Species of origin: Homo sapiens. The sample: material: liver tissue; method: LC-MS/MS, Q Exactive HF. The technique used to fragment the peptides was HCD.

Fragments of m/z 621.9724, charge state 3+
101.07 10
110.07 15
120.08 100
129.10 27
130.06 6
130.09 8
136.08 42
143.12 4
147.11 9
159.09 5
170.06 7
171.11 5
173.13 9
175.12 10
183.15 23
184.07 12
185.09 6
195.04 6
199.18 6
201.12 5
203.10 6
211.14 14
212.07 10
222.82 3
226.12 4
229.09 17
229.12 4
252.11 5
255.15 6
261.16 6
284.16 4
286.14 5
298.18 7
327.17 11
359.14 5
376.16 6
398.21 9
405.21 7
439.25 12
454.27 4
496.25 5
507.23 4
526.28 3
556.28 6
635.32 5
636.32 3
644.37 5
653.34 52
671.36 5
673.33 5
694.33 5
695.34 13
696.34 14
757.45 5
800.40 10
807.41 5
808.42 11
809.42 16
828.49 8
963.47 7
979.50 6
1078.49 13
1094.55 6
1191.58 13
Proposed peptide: NNFSPIIDYFPGTHNK
Match probability: 99%
PTMs: none | Elemental formula: C86H122N22O25 | Mass error: +0.1 ppm | Bonds covered: 11 of 15 | Protein match: Cytochrome P450 2C9 (CYP2C9, P11712) | Species: Homo sapiens
Interpreted peaks: imm H 110.07, imm F 120.08, y1-H2O 129.10, y1-NH3 130.09, imm Y 136.08, y1 147.11, internal PI-CO 183.15, internal SP 185.09, internal ID-CO 201.12, internal PI 211.14, b2-NH3 212.07, b2 229.09, internal ID 229.12, internal HN 252.11, y2 261.16, internal SPI 298.18, y6++ 327.17, b3-NH3 359.14, b3 376.16, y3 398.21, internal PIID 439.25, internal PGTHN 507.23, y5 556.28, y6-H2O 635.32, y6-NH3 636.32, y6 653.34, b6 673.33, y7 800.40, y8 963.47, y9 1078.49, y10 1191.58